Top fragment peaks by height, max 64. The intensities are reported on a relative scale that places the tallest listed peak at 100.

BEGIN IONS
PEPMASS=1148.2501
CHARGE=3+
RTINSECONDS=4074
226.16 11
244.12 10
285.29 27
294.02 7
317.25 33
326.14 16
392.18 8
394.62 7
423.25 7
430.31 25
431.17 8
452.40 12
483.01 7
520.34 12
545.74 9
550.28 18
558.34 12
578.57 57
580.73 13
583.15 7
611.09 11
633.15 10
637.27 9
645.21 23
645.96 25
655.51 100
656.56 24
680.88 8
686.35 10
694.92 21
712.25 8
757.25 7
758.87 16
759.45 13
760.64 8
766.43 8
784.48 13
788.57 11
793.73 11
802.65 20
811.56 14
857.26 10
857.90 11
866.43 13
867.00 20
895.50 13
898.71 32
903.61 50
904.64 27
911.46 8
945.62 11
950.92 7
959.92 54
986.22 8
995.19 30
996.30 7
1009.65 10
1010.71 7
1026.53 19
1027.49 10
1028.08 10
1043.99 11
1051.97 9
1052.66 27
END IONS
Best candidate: RKPPVPLDWAEVQSQGEANADQQNEPQLGLK
P(correct): 0.99
Next best: none close
Formula: C149H236N44O50
Monoisotopic mass: 3441.7277 Da
Error: +0.2 ppm
Backbone bonds with an ion: 15 of 30
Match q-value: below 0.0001
Protein's organism: Mus musculus
Stretches of unproven order: R1-K2, P3-L7, W9-V12, Q13-S14, G16-E17, N19-Q22, G29-K31
Marked peaks:
- y6, 655.51
- b17++, 959.92
- b8, 903.61
- y3, 317.25
- y8, 898.71
- b18++, 995.19
- b8 iso1, 904.64
- b2, 285.29
- y4, 430.31
- y6 iso1, 656.56
- b12++, 694.92
- b14++, 802.65
- y9, 1026.53
- b15++, 866.43
- y7, 784.48
- b8++, 452.40
- y5, 558.34
- b7, 788.57
- y9 iso1, 1027.49
- y19++, 1028.08
- b18-H2O++, 986.22
- y4 iso1, 431.17
- y7-H2O, 766.43
- y17-H2O++, 911.46

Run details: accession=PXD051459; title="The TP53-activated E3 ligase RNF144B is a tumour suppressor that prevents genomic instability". Organism of origin: Mus musculus. Sample details: material: oncogene-expressing (E1A, HRas G12V) mouse embryonic fibroblasts; genotype: Rnf144b knockdown (shRNA); medium: DMEM with 10% FBS. Protease used: trypsin. Acquisition details: instrument Orbitrap Eclipse, fragmentation HCD. Fragment masses are of low resolution, good to about 0.5 m/z.